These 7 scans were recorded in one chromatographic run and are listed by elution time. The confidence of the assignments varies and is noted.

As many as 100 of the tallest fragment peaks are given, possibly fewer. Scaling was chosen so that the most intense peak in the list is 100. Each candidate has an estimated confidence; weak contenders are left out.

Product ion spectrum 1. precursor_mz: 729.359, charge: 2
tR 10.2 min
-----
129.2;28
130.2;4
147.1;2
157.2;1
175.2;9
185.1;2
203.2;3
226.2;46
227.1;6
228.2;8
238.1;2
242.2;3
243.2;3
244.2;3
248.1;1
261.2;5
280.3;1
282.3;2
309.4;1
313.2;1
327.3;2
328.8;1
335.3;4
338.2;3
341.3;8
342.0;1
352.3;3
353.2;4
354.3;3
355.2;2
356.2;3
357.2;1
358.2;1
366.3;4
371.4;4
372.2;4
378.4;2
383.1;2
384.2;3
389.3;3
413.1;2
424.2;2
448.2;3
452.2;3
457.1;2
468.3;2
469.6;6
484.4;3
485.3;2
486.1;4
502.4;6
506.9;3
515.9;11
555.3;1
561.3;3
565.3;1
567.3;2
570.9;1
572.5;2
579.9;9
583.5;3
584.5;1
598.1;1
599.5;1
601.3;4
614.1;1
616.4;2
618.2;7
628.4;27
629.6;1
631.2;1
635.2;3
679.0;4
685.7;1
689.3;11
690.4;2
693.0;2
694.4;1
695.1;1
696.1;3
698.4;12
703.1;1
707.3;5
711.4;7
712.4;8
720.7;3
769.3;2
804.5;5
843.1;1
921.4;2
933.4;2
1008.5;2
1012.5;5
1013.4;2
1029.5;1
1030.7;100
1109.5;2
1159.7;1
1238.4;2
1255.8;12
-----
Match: TTPKPEDAGPESTK
Probability: 99%
What each peak is:
  129.2 y1-H2O+
  147.1 y1+
  175.2 a2+
  203.2 b2+
  335.3 y3+
  515.9 y10++
  561.3 y5+
  579.9 y11++
  601.3 y6-NH3+
  618.2 y6+
  628.4 y12++
  679.0 y13++
  689.3 y7+
  690.4 y7+ iso1
  804.5 y8+
  933.4 y9+
  1012.5 y10-H2O+
  1013.4 y10-H2O+ iso1
  1030.7 y10+
  1255.8 y12+

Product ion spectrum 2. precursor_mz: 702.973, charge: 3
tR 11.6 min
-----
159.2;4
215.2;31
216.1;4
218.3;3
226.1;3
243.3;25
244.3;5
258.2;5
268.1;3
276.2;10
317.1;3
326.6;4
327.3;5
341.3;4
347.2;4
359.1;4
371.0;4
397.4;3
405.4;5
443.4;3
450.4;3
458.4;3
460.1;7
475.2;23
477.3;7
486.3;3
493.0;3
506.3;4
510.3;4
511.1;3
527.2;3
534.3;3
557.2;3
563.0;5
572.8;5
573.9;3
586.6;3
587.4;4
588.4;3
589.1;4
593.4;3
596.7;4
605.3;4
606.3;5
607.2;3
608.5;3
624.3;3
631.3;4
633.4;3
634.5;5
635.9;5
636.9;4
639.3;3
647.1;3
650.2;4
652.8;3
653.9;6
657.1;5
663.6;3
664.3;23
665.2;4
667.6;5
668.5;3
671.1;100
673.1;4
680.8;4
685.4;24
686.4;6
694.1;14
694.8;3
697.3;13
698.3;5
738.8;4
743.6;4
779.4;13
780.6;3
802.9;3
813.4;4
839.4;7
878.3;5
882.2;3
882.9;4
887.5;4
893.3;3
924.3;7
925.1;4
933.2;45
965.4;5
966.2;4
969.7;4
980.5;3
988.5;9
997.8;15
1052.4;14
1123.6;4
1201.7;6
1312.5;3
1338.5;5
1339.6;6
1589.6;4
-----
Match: IETSSNHSQASSVN(+0.98)GTDDEK
Probability: 98%
What each peak is:
  215.2 a2+
  243.3 b2+
  258.2 y2-H2O+
  276.2 y2+
  506.3 y4+
  664.3 y6+
  665.2 y6+ iso1
  697.3 parent-H2O+++
  779.4 y7+
  780.6 y7+ iso1
  878.3 y8+
  933.2 y18++
  965.4 y9+
  988.5 y19-H2O++
  997.8 y19++
  1052.4 y10+
  1123.6 y11+
  1338.5 y13+
  1589.6 y15+

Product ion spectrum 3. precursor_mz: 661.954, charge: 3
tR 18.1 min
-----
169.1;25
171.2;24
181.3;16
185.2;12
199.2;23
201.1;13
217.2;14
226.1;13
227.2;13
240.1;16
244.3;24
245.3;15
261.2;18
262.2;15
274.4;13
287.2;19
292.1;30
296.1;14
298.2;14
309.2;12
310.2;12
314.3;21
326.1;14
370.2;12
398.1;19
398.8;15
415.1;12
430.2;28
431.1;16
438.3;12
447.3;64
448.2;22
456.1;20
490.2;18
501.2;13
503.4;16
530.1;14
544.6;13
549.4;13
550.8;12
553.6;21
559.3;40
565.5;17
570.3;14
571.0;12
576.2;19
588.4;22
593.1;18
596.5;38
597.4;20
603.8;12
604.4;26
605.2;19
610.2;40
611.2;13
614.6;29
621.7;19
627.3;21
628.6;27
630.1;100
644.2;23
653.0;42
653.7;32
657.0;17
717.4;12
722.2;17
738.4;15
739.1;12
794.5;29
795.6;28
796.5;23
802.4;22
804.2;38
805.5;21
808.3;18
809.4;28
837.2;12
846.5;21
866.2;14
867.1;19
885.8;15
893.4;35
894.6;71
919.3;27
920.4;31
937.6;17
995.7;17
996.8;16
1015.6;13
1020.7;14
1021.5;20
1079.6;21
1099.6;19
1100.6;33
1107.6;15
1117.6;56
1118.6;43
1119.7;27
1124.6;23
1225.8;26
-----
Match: M(+15.99)N(+0.98)GQYQQPTDSLNNDNK
Probability: 70%
Lower-ranked matches: M(+15.99)NGQYQQPTDSLNNDNK as its M+1 isotope - 10%; M(+15.99)NGQ(+0.98)YQQPTDSLNNDNK - 5%; other - 15%
A deamidated peptide is hard to tell from a heavier isotope of the unmodified one.
What each peak is for the first candidate:
  261.2 y2+
  292.1 a3+
  490.2 y4+
  559.3 y10++
  604.4 y5+
  717.4 y6+
  722.2 b6-NH3+
  804.2 y7+
  1117.6 y10+
  1118.6 y10+ iso1

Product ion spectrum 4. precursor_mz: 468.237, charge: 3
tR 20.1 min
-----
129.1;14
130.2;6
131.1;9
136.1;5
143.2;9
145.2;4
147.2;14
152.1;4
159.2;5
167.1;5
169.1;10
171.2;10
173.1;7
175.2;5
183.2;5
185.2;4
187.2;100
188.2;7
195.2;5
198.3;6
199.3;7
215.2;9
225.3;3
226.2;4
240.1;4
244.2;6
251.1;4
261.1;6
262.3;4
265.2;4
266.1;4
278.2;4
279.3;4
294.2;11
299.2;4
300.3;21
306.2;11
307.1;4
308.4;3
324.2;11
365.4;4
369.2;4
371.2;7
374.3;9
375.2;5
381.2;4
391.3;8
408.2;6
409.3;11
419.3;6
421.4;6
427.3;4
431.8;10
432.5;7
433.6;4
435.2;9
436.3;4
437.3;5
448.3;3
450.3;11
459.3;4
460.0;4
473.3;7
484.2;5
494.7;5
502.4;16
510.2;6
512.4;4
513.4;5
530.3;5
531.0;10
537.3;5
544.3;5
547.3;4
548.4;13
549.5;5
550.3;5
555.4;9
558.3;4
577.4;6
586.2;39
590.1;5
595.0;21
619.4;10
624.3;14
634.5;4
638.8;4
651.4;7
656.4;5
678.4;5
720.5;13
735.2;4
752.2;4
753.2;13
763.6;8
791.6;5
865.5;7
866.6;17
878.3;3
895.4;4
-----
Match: TIQGHLQ(+0.98)SENFK
Probability: 85%
Lower-ranked matches: TIQ(+0.98)GHLQSENFK - 10%
Too few site-determining ions to place the modification firmly.
What each peak is for the first candidate:
  129.1 y1-H2O+
  147.2 y1+
  187.2 a2+
  215.2 b2+
  294.2 y2+
  408.2 y3+
  502.4 y8++
  531.0 y9++
  555.4 b10++
  586.2 y10-H2O++ or y10-NH3++
  595.0 y10++
  624.3 y5+
  753.2 y6+
  866.6 y7+ or b8+

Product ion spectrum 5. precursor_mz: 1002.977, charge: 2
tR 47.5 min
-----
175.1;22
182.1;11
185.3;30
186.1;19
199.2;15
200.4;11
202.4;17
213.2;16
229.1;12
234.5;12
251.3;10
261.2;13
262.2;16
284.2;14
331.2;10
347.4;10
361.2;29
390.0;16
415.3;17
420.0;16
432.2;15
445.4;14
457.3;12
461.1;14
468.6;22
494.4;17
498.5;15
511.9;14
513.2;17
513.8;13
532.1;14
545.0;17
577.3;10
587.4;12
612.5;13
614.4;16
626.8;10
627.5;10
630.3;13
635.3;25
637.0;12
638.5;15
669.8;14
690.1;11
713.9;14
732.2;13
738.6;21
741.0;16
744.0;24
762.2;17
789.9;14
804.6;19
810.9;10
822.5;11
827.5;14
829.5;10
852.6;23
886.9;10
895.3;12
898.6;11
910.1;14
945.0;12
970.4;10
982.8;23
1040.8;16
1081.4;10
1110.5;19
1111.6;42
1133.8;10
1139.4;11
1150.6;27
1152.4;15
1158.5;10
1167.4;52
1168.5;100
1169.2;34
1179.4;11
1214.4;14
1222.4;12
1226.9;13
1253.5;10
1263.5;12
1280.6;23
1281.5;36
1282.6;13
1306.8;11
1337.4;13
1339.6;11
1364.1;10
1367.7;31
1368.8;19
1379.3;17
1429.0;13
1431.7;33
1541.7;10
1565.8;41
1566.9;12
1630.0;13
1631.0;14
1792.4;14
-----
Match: VLYSNM(+15.99)LGEENTYLWR as its M+1 isotope
Probability: 80%
Lower-ranked matches: VLYSN(+0.98)M(+15.99)LGEENTYLWR - 5%; other - 15%
What each peak is for the first candidate:
  175.1 y1+
  185.3 a2+
  213.2 b2+
  361.2 y2+
  445.4 b4-H2O+
  457.3 y3-NH3+
  577.3 b5+
  738.6 y5+
  852.6 y6+
  1110.5 y8+
  1150.6 y9-NH3+
  1152.4 b10+
  1167.4 y9+
  1280.6 y10+
  1367.7 b12+
  1368.8 b12+ iso1
  1541.7 y12+

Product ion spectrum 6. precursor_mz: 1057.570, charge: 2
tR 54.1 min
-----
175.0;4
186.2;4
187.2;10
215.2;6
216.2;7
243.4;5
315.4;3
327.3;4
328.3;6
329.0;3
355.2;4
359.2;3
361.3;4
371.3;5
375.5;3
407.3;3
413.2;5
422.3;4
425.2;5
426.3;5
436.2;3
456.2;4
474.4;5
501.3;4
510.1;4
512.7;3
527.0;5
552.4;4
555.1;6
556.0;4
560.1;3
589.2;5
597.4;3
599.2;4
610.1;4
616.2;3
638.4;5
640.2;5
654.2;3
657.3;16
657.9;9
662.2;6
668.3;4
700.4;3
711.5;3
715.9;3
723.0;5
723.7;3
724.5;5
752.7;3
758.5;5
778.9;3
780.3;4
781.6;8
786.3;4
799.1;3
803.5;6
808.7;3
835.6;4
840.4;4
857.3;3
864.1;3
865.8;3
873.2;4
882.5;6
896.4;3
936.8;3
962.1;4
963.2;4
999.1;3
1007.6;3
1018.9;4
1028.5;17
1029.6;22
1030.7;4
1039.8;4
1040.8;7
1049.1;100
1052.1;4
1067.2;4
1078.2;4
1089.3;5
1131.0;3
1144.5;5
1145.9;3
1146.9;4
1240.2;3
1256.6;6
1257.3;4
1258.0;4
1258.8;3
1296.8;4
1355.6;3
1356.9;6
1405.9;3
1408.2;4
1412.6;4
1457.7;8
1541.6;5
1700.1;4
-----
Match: TILSNQTVDIPEN(+0.98)VDITLK
Probability: 80%
Lower-ranked matches: TILSNQTVDIPENVDITLK as its M+1 isotope - 10%
A deamidated peptide is hard to tell from a heavier isotope of the unmodified one.
What each peak is for the first candidate:
  187.2 a2+
  215.2 b2+
  328.3 b3+
  361.3 y3+
  474.4 y4+
  501.3 a5+
  657.3 b6+
  758.5 b7+
  803.5 y7+
  840.4 b8-NH3+
  1029.6 y9+
  1030.7 y9+ iso1
  1457.7 y13+
  1700.1 y15+

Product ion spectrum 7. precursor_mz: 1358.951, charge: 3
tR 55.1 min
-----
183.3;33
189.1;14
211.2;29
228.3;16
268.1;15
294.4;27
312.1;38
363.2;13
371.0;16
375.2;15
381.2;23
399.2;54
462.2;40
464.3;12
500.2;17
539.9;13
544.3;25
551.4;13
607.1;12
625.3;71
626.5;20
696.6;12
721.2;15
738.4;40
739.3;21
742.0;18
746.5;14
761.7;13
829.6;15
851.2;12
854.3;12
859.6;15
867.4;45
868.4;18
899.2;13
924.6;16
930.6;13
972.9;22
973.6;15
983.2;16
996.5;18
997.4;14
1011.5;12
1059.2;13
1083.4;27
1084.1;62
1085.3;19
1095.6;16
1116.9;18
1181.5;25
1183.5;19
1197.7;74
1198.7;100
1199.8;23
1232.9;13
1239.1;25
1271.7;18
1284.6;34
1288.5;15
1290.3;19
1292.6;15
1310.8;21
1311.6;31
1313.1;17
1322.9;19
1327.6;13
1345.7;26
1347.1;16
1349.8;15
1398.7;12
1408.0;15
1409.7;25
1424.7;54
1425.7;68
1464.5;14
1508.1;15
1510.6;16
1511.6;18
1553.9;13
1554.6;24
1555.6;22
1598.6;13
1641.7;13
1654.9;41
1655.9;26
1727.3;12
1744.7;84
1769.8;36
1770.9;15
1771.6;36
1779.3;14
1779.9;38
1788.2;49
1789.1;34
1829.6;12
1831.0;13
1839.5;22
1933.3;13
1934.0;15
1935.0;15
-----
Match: TSPLTSPTNC(+57.02)SHGGLSPSMLDYDTENLN(+0.98)SEEIYSSLR as its M+1 isotope
Probability: 35%
Lower-ranked matches: TSPLTSPTN(+0.98)C(+57.02)SHGGLSPSMLDYDTENLNSEEIYSSLR as its M+1 isotope - 25%; TSPLTSPTNC(+57.02)SHGGLSPSMLDYDTEN(+0.98)LNSEEIYSSLR as its M+1 isotope - 15%; TSPLTSPTNC(+57.02)SHGGLSPSMLDYDTENLNSEEIYSSLR as its M+2 isotope - 15%
A deamidated peptide is hard to tell from a heavier isotope of the unmodified one.
What each peak is for the first candidate:
  189.1 b2+
  268.1 b3-H2O+
  375.2 y3+
  381.2 b4-H2O+
  399.2 b4+
  462.2 y4+
  500.2 b5+
  625.3 y5+
  626.5 y5+ iso1
  738.4 y6+
  739.3 y6+ iso1
  867.4 y7+
  868.4 y7+ iso1
  996.5 y8+
  997.4 y8+ iso1
  1059.2 y28+++
  1083.4 y9+
  1181.5 y20-H2O++ or y10-NH3+
  1198.7 y10+
  1199.8 y10+ iso1
  1239.1 y21++
  1311.6 y11+
  1425.7 y12+
  1464.5 y26++
  1508.1 y27++
  1510.6 b15+
  1511.6 b15+ iso1
  1554.6 y13+
  1555.6 y13+ iso1
  1744.7 y31++
  1788.2 y32++

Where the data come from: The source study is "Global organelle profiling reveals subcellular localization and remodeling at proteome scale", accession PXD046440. Species listed for the study: Homo sapiens and Human coronavirus OC43. Recorded for this sample: strain: HEK293; material: cells. Protease for the digest: trypsin. The mass spectrometer used was Orbitrap Fusion Lumos, with HCD as the fragmentation method. Fragments were measured at unit resolution, so match them within 0.5 m/z.